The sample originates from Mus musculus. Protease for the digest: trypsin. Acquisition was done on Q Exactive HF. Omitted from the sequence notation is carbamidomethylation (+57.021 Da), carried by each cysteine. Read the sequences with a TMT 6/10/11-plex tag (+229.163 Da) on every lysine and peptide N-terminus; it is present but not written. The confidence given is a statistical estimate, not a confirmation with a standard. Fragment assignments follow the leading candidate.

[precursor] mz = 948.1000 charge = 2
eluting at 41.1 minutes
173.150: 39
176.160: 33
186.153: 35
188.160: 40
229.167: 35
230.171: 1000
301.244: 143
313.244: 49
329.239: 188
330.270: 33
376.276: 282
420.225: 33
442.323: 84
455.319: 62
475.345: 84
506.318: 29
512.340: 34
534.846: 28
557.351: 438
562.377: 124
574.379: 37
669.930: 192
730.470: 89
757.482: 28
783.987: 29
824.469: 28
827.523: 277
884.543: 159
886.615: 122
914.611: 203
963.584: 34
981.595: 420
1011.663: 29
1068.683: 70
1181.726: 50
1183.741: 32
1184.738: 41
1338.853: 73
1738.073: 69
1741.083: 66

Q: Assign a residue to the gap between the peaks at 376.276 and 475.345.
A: Observed 99.069, residue mass 99.068, matched to valine (V).

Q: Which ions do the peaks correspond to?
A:
| m/z | ion |
|---|---|
| 376.276 | y1 |
| 475.345 | y2 |
| 562.377 | y3 |
| 730.470 | y5 |
| 827.523 | y6 |
| 884.543 | y7 |
| 981.595 | y8 |
| 1338.853 | y9 |
| 669.930 | y9 2+ |
| 783.987 | y11 2+ |
| 329.239 | b1 |
| 442.323 | b2 |
| 557.351 | b3 |
| 914.611 | b4 |
| 1011.663 | b5 |
| 1068.683 | b6 |
| 534.846 | b6 2+ |
| 963.584 | y8-H2O |
| 301.244 | a1 |
| 886.615 | a4 |
| 420.225 | internal PGPPA |
| 455.319 | internal KP |
| 512.340 | internal KPG |
| 230.171 | whole tag |

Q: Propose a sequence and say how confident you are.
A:
1) VLDKPGPPASVK	secure

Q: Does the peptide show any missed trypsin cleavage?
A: No missed sites.

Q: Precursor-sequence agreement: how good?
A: That is an error of -0.3 ppm, since the calculated m/z is 948.1003.

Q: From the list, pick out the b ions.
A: b1, b2, b3, b4, b5 and b6.

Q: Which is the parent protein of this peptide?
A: Titin (Ttn, A2ASS6), residues 21174 to 21185.